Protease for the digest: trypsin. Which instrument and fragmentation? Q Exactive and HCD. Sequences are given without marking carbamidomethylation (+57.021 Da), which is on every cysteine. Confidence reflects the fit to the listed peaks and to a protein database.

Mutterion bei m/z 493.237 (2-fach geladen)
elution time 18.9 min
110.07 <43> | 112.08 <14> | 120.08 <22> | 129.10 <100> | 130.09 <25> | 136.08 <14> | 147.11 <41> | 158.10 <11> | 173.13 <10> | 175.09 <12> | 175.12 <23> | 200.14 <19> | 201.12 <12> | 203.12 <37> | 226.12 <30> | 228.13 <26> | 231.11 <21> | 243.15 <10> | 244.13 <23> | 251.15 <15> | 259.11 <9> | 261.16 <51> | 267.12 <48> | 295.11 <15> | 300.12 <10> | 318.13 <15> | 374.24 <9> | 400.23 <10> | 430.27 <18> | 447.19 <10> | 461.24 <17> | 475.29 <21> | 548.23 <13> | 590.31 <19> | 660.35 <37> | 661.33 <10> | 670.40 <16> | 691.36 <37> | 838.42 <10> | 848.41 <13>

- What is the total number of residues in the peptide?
  8 residues.

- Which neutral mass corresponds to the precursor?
  It is 984.459 Da, since (m/z − 1.00728) × 2 gives that value.

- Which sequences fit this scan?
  {"M(ox)FTDTINK": 0.99}

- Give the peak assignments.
  y1: 147.11
y2: 261.16
y3: 374.24
y4: 475.29
y5: 590.31
y6: 691.36
b2: 295.11
y1-H2O: 129.10
y1-NH3: 130.09
y2-H2O: 243.15
y2-NH3: 244.13
b2-CH4SO: 231.11
b4-CH4SO: 447.19
b5-CH4SO: 548.23
a2: 267.12
precursor-CH4SO++: 461.24
int(TDT-H2O): 300.12
int(TDT): 318.13
Imm-F: 120.08